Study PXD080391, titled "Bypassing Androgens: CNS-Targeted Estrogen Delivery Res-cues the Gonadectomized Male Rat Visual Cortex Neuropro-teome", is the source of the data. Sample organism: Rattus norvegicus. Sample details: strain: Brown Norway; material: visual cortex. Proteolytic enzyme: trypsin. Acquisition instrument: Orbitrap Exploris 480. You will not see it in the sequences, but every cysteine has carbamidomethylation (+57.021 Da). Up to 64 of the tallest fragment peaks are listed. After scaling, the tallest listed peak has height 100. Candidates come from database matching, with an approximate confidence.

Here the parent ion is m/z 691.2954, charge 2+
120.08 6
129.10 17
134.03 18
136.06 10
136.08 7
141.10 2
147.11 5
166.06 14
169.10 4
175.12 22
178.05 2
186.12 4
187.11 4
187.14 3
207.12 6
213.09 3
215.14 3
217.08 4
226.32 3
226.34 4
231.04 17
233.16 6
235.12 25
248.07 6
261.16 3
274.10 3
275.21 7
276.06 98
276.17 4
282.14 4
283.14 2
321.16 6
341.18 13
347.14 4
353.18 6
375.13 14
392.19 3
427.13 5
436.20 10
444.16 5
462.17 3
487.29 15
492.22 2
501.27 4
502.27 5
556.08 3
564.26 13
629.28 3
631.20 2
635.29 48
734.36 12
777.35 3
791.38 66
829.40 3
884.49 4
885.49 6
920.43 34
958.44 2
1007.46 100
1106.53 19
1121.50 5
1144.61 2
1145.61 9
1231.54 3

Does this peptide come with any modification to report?
Yes, modified as follows: deamidation on N2.

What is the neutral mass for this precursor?
Multiplying (m/z − 1.00728) by 2 gives a neutral mass of 1380.576 Da.

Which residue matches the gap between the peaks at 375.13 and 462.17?
A gap of 87.04 fits serine (S), residue mass 87.03.

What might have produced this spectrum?
1. CN(deam)VSEGVAQCTR | 0.99

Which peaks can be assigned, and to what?
mz,ion
169.10,internal VS-H2O
175.12,y1
187.11,internal VS
217.08,internal SE
248.07,a2
274.10,internal SEG
276.06,b2
276.17,y2
347.14,a3
375.13,b3
436.20,y3
444.16,b4-H2O
462.17,b4
564.26,y4
631.20,b6-NH3
635.29,y5
734.36,y6
791.38,y7
920.43,y8
1007.46,y9
1106.53,y10

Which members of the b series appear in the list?
b2, b3 and b4.

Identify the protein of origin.
Triosephosphate isomerase (Tpi1, P48500), residues 195 to 206 (other genes whose proteins hold it: 2).

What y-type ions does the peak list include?
y1, y2, y3, y4, y5, y6, y7, y8, y9 and y10.

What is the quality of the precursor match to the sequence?
The calculated m/z equals 691.2954; accordingly, the error equals 0.0 ppm.